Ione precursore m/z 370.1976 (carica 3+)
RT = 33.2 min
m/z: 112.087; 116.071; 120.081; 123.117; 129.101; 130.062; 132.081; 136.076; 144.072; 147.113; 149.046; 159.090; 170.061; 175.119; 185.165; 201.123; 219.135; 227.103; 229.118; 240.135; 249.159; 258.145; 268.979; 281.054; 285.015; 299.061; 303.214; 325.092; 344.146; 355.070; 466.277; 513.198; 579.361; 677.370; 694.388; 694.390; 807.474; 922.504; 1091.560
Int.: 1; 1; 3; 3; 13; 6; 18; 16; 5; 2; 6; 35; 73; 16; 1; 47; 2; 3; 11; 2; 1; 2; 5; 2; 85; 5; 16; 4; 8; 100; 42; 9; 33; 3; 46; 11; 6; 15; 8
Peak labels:
ion	m/z
imm R-NH3	112.087
imm Y	136.076
imm W	159.090
y1	175.119
y2	303.214
internal-DLD	344.146
y3	466.277
y4	579.361
y5	694.388
y6	807.474
y7	922.504
Best hit: WDLDLYKR, probability 0.99
Chemical formula: C52H77N13O14 | Monoisotopic mass: 1107.5713 Da | Intensity explained: 35% | Cleavages seen: 7 of 7 | Order not fixed by the main ion series: none

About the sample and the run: For digestion, trypsin was used.